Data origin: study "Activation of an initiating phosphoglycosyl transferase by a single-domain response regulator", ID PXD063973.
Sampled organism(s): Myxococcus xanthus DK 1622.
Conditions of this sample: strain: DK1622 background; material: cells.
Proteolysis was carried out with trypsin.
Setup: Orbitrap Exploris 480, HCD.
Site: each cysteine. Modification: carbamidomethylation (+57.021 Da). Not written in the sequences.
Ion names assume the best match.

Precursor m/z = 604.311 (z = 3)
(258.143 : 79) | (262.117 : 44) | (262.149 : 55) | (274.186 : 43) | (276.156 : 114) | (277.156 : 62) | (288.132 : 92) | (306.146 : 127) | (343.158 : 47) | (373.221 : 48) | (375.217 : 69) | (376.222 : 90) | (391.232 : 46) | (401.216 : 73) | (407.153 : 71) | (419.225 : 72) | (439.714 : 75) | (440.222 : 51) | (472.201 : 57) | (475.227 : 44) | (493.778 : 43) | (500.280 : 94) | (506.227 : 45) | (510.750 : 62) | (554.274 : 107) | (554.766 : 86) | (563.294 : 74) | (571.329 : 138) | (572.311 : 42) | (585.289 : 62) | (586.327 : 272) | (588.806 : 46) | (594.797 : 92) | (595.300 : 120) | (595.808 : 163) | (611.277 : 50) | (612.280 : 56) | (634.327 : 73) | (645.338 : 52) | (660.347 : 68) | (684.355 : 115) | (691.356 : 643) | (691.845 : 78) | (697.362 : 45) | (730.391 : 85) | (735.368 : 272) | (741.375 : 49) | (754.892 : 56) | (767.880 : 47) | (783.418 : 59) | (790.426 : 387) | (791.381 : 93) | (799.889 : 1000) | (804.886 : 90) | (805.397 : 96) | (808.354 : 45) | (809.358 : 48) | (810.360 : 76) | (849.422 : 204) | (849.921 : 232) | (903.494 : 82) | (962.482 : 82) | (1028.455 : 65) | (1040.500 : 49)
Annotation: y_5-H2O^2+ 277.156; y_4 500.280; b_9^2+ 563.294; y_5 571.329; y_11^2+ 691.845; y_12^2+ 735.368; y_13-NH3^2+ 791.381; y_13^2+ 799.889; y_14^2+ 849.422; y_14^2+ 13C 849.921; y_9 1040.500
Matches:
* IVESWRPAWDAPVER: confident
PTMs: none | Molecular formula: C83H123N23O23 | Monoisotopic mass: 1809.9162 Da | Neutral mass: 1809.911 Da | Residues whose order the peaks leave open: W5-R6, P7-W9, P12-R15